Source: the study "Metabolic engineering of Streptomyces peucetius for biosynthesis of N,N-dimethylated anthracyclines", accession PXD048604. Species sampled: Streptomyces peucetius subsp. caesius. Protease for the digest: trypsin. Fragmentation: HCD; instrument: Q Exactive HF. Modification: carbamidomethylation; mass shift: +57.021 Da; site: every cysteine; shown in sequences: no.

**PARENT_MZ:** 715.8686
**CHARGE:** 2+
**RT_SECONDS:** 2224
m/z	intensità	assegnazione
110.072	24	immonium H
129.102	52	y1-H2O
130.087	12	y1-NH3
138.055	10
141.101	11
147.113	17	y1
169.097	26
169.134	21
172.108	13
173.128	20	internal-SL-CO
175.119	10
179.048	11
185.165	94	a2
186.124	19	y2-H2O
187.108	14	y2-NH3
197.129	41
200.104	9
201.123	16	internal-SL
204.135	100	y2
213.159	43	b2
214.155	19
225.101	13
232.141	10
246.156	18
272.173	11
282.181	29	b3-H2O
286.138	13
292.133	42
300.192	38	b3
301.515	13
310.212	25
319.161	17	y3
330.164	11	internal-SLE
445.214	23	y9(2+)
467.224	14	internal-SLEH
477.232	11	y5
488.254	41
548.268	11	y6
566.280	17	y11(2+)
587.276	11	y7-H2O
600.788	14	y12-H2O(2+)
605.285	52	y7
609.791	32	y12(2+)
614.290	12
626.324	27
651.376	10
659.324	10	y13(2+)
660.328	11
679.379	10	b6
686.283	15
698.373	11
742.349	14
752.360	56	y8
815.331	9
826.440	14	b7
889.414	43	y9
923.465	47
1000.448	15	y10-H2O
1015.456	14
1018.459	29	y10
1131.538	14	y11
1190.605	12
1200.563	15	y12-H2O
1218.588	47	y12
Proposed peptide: IVSLEHFGASADGK (confidence 99%)
Elemental formula: C63H99N17O21
Monoisotopic mass: 1429.7201 Da
Precursor error: +1.7 ppm
Explained intensity: 64%
Bonds covered: 12 of 13
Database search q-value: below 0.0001
Protein's organism: Streptomyces peucetius
Order not shown by the fragments: S10-A11